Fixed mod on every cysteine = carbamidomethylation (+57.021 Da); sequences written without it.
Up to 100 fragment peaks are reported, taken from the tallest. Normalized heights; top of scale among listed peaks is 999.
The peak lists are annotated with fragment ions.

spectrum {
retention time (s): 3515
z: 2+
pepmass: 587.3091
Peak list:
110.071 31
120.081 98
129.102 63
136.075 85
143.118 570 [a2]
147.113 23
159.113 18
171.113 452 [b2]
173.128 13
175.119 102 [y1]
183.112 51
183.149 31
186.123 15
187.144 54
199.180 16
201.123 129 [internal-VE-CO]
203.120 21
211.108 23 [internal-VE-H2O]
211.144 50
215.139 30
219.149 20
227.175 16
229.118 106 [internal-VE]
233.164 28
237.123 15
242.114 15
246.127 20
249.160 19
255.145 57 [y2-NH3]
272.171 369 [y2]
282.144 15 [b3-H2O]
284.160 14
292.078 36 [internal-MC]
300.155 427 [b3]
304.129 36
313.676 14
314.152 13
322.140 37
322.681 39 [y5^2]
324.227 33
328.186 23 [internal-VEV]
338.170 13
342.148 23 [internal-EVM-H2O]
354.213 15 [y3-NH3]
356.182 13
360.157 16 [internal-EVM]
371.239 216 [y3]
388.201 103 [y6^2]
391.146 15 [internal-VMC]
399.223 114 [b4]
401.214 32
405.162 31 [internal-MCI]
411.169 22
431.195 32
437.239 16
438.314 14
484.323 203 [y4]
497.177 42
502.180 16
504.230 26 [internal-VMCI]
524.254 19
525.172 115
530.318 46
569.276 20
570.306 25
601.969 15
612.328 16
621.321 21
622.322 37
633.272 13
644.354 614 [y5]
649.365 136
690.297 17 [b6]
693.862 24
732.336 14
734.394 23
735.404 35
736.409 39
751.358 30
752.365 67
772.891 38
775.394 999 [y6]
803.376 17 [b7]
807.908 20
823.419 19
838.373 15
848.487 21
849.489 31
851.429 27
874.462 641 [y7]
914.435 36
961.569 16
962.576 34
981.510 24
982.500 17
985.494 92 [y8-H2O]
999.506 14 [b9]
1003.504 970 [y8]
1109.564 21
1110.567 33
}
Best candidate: AVEVMCIVPR, 99%
Modified residues: only the fixed ones
Formula: C50H88N14O14S2
Theoretical neutral mass: 1172.6046 Da
Precursor error: -0.8 ppm
Explained intensity: 75%
Bonds covered: 8 of 9
Source protein: Triple functional domain protein (TRIO, O75962)
Location: 2131-2140
Protein's organism: Homo sapiens
Precursor neutral mass: 1172.604 Da
Order not shown by the fragments: A1-V2

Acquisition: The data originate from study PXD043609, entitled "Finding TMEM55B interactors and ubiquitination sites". organism=Homo sapiens. The sample: strain: U2OS; material: cells; genotype: overexpression of TMEM55B-GFP; extract: GFP immunoprecipitation, gel bands. The digestion used trypsin. Instrument: Orbitrap Fusion Lumos, HCD.